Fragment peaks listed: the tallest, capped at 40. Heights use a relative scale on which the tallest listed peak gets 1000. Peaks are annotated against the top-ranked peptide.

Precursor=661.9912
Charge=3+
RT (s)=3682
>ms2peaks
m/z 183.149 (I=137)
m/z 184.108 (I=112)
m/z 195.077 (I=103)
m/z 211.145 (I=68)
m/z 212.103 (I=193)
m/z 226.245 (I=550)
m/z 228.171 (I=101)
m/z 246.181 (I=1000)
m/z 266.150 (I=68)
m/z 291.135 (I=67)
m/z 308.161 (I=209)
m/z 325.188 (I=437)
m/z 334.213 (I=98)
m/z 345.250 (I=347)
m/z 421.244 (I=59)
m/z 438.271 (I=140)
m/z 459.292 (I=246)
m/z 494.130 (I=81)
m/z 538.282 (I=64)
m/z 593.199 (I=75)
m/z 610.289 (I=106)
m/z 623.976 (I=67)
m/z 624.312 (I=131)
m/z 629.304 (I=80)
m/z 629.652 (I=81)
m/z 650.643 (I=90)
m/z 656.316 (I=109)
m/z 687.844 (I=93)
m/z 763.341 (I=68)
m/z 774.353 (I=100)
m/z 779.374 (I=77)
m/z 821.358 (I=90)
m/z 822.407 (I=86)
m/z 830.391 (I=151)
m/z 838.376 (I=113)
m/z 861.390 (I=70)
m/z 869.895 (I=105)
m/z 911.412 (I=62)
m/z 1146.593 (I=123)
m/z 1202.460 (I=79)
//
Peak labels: y2 = 246.181, y3 = 345.250, y4 = 459.292, y5 = 610.289, y8 = 838.376, y16++ = 830.391, y18+++ = 623.976, b2 = 212.103, b3 = 325.188, b4 = 438.271, b10++ = 538.282, b11 = 1146.593, b14++ = 687.844, b15++ = 763.341, b17++ = 869.895, y2-H2O = 228.171, b2-NH3 = 195.077, b3-NH3 = 308.161, b4-NH3 = 421.244, b17-NH3++ = 861.390, a2 = 184.108, parent-NH3+++ = 656.316, internal-PI-CO = 183.149, internal-PI = 211.145, y18+++ 13C = 624.312
Top candidate: NPIISIHDQGAGGNC[Trioxidation]NVVK, probability 0.90
PTMs: trioxidation on C15; Molecular formula: C81H134N26O30S; Share of listed intensity explained: 72%; Bonds covered: 10 of 18; Precursor neutral mass: 1982.952 Da; Order not fixed by the main ion series: S5-G10, G12-N14, V18-K19

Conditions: The sample was taken from Arabidopsis thaliana. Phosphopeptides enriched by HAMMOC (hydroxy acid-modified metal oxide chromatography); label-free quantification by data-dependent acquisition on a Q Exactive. Conditions of this sample: strain: Col-0; genotype: wild type; material: shoot; treatment: abscisic acid (ABA); dose: 50 µM; time: 90 min; extract: phosphopeptide enrichment (HAMMOC). Digested with trypsin. Recorded with HCD fragmentation (instrument: Q Exactive).